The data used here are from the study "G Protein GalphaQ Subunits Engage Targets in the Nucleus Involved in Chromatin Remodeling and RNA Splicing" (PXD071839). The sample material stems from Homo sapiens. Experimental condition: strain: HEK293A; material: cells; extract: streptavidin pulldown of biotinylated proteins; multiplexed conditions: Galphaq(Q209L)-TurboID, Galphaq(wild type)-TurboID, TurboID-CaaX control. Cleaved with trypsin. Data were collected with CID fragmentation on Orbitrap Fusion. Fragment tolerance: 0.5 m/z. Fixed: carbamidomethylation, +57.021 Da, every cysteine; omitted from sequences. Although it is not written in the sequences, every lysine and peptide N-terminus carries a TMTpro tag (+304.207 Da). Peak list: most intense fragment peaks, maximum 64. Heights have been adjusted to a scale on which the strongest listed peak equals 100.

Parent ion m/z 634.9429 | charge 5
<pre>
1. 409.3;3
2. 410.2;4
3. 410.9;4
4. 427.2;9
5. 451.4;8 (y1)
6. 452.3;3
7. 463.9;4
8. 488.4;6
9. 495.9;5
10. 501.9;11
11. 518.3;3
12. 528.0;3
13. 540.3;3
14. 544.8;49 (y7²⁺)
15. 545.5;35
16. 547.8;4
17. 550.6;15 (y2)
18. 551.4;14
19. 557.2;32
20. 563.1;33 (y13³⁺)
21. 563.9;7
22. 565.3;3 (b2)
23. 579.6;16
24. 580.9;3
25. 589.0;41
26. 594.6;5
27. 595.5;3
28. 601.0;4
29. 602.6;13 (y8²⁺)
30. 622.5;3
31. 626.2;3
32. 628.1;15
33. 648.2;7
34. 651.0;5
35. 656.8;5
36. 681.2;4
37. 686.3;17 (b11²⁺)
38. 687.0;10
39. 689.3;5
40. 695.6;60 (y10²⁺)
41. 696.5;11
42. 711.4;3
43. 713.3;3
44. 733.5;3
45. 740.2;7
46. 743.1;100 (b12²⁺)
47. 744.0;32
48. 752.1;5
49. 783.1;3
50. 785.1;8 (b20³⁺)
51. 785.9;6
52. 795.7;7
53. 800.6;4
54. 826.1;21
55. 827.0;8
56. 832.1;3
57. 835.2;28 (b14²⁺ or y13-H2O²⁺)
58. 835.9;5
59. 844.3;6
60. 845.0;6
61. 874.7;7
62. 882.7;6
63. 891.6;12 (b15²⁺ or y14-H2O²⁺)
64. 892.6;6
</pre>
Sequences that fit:
1) MEGGGAEVHAQLPSLEGDLRGPDVK: secure
Mods: only the fixed ones; Formula: C124[13C]14H226N34[15N]4O44S; Monoisotopic mass: 3169.6687 Da; Precursor mass error: +3.0 ppm; Bonds covered: 9 of 24; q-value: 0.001; Precursor neutral mass: 3169.678 Da